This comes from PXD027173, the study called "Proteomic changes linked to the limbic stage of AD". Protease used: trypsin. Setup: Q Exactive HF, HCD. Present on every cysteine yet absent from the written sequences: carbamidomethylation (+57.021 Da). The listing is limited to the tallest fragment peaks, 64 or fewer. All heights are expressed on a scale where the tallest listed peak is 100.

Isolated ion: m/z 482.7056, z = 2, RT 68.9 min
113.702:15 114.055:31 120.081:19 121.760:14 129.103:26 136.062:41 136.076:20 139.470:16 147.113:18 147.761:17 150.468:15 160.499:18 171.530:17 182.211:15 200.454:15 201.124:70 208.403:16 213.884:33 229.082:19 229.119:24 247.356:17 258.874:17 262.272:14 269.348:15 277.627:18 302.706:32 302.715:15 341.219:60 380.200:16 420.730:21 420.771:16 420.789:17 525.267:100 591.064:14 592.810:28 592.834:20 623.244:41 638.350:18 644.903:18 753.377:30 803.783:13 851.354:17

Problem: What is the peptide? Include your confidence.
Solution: (+42.01)-ADLDS(+79.97)PPK [99%]

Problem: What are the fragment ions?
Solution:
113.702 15 ?
114.055 31 b1
120.081 19 ?
121.760 14 ?
129.103 26 y1-H2O
136.062 41 ?
136.076 20 ?
139.470 16 ?
147.113 18 y1
147.761 17 ?
150.468 15 ?
160.499 18 ?
171.530 17 ?
182.211 15 ?
200.454 15 ?
201.124 70 ?
208.403 16 ?
213.884 33 ?
229.082 19 b2
229.119 24 ?
247.356 17 ?
258.874 17 ?
262.272 14 ?
269.348 15 ?
277.627 18 ?
302.706 32 ?
302.715 15 ?
341.219 60 y3
380.200 16 ?
420.730 21 ?
420.771 16 ?
420.789 17 ?
525.267 100 y5-H3PO4
591.064 14 ?
592.810 28 ?
592.834 20 ?
623.244 41 y5
638.350 18 y6-H3PO4
644.903 18 ?
753.377 30 y7-H3PO4
803.783 13 ?
851.354 17 y7

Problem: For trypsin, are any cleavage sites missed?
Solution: Count: 0.

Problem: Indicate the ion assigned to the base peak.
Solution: You are looking at y5-H3PO4 at m/z 525.267, which corresponds to the last 5 residues (DSPPK), charge 1+ after loss of phosphoric acid.